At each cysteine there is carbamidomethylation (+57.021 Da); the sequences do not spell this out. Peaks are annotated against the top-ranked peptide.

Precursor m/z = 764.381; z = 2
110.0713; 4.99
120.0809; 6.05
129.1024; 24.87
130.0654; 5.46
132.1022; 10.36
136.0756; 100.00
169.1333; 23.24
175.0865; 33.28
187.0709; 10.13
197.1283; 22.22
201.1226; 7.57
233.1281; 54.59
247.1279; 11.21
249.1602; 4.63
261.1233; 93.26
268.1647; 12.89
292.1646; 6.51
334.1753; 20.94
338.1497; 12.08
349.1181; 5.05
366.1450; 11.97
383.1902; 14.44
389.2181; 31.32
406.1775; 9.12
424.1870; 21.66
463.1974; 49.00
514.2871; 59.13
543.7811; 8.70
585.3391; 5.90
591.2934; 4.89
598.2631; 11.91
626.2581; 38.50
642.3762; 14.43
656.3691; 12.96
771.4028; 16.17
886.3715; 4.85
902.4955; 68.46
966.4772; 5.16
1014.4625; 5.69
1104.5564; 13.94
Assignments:
136.08 imm. Y
261.12 b2
902.50 y8
514.29 y5
233.13 a2
463.20 int PYW[Oxidation]
626.26 b4
389.22 int PYK
169.13 int PV-CO
197.13 int PV
424.19 b3
383.19 int PVAD
642.38 y6
1104.56 y9
268.16 int PVA
338.15 int YW[Oxidation]-CO
366.15 int YW[Oxidation]
598.26 a4
247.13 y2
132.10 y1
187.07 int AD
406.18 b3-H2O
543.78 y9-H2O(2+)
292.16 int YK
585.34 int PYKPV
1014.46 b7
591.29 int W[Oxidation]PYK
886.37 b6
Candidate: YPYW[Oxidation]PYKPVADL (90%)
Formula: C77H102N14O19; Monoisotopic mass: 1526.7446 Da; Share of listed intensity explained: 83%; Bonds covered: 7 of 11; Protein: ATP synthase subunit d, mitochondrial (atp5pd, Q6PC77); Position in protein: 150-161; Organism: Danio rerio; Order not shown by the fragments: Y1-P2, P5-Y6, P8-A10

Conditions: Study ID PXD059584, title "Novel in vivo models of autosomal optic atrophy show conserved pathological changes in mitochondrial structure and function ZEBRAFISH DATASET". Organism of origin: Danio rerio. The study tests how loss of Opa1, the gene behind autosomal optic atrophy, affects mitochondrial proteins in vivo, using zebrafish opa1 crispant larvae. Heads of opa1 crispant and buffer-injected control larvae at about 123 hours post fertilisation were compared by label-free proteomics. The sample: material: larval heads. The peptides result from digestion with trypsin. Instrument | Q Exactive. Charge deconvolution was applied to those fragments whose charge was readable.